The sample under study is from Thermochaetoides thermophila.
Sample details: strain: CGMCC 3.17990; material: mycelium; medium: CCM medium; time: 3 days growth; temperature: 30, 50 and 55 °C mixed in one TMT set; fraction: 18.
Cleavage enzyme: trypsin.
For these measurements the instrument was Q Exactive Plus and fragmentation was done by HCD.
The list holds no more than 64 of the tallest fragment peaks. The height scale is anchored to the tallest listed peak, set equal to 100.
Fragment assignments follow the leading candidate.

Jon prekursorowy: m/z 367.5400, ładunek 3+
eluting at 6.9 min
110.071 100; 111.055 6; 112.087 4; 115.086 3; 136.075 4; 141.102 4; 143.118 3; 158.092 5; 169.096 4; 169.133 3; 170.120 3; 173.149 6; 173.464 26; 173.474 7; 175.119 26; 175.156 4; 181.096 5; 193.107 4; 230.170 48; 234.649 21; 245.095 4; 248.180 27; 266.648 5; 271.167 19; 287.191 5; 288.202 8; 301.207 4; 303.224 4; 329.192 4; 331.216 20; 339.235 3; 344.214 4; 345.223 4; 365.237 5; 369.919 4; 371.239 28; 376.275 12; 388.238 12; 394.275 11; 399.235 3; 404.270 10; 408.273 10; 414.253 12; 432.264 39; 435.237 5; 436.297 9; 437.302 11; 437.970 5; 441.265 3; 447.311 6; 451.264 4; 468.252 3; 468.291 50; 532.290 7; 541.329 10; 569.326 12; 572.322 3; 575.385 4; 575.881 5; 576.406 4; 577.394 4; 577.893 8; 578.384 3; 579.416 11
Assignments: [(110.071, "imm H"), (468.291, "y4-CH4SO"), (230.170, "tag ion"), (432.264, "b2"), (371.239, "y3-CH4SO"), (175.119, "y1"), (234.649, "y4-CH4SO++"), (331.216, "b1"), (414.253, "b2-H2O"), (569.326, "b3"), (541.329, "a3"), (404.270, "a2"), (288.202, "y2"), (532.290, "y4"), (266.648, "y4++"), (158.092, "y1-NH3"), (435.237, "y3"), (303.224, "a1"), (112.087, "imm R-NH3")]
Possible peptides: {"(tmt)-TTHPM(ox)IR": 0.99}
Modifications: a TMT 6/10/11-plex tag on the N-terminus and oxidation on M5 | Monoisotopic mass: 1099.6011 Da | Precursor error: -2.7 ppm | Matched intensity: 58% | Bond coverage: 6 of 6 | From protein: Uncharacterized protein (CTHT_0038060, G0S898) | Measured neutral mass: 1099.598 Da | Order taken from the database: none